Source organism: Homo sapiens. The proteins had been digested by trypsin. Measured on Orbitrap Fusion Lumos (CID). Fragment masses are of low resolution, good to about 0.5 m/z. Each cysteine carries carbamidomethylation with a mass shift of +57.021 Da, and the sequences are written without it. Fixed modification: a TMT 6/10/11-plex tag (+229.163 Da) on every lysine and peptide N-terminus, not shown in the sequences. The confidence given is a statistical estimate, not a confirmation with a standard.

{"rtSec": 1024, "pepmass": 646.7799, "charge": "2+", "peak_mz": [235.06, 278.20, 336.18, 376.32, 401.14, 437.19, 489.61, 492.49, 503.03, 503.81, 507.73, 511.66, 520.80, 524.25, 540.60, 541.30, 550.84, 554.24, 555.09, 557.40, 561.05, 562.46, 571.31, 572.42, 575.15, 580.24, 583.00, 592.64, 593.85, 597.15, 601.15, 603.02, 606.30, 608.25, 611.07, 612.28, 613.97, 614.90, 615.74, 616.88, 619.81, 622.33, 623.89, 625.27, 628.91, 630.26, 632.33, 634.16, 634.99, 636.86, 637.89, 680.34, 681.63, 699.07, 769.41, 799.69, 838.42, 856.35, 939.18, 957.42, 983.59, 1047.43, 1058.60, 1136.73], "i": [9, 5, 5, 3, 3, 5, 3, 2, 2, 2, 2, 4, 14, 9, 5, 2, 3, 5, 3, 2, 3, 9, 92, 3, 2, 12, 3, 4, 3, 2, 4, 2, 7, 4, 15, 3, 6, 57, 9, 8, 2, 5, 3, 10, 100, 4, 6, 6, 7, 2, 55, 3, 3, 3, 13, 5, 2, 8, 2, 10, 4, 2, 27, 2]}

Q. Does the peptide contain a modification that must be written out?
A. Yes, oxidation on M2.

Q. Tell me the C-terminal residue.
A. D, aspartate.

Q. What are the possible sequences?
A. DM[Oxidation]GGYSTTTD [high, 99%]

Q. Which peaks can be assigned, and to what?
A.
mz,ion
235.06,y(2)
336.18,y(3)
437.19,y(4)
524.25,y(5)
606.30,b(4)
637.89,parent-H2O++
769.41,b(5)
838.42,b(6)-H2O
856.35,b(6)
957.42,b(7)
1058.60,b(8)

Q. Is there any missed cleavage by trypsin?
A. No, none.

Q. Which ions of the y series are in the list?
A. y2, y3, y4 and y5.